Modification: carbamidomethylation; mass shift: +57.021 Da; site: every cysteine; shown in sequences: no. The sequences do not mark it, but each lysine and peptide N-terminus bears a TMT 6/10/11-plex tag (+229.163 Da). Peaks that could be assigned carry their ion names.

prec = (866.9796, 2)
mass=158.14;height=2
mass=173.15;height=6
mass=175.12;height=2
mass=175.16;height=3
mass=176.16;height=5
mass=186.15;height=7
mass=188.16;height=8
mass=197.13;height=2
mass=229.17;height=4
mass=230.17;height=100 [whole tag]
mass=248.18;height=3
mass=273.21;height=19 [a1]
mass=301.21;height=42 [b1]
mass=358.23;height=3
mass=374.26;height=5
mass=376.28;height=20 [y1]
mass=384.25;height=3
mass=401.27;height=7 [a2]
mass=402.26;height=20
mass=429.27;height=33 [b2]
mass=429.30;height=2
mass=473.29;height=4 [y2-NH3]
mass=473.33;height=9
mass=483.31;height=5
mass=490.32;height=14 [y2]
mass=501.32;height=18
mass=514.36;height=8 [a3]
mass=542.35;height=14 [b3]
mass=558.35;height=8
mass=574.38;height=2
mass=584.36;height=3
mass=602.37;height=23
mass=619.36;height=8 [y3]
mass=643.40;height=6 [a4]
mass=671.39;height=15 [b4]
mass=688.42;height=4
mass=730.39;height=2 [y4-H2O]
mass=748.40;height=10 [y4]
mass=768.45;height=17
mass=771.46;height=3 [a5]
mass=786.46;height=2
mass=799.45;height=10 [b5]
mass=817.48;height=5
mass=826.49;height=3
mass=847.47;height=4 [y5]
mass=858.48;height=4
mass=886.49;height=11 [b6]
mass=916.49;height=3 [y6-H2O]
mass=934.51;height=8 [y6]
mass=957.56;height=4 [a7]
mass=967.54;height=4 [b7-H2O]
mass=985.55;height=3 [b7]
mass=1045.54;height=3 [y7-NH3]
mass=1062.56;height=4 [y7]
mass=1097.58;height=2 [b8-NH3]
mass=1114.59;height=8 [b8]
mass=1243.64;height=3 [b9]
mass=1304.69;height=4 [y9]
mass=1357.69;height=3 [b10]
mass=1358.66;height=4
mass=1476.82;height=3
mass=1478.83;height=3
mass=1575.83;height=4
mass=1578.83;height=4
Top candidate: AQLEQSVEENK [0.99]
PTMs: only the fixed ones; Formula: C68[13C]8H127N17[15N]2O26; Monoisotopic mass: 1731.9409 Da; Mass error: +2.2 ppm; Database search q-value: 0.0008; Protein: Neurabin-2 (Ppp1r9b, Q6R891); Residues: 707-717; Organism: Mus musculus

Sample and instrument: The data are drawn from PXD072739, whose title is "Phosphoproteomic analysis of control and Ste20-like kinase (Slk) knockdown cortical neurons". The origin of the sample is Mus musculus. Neurons lysed in SDS buffer with phosphatase inhibitors, lyophilized, trypsin digested, TMT10plex labelled, pooled, phosphopeptide enriched, fractionated by hydrophilic ion chromatography, analysed by nano LC-MS/MS on a Q Exactive. The sample: material: cultured cortical neurons; time: 14-15 days in vitro; medium: Basal Medium Eagle with B-27, FBS, glucose, L-glutamine; extract: phosphopeptide enrichment; mixed conditions: control vector (channels 126-128C) and Slk knockdown shRNA (channels 129N-131). Enzymatic digestion was performed using trypsin. Spectra were recorded on Q Exactive using HCD fragmentation.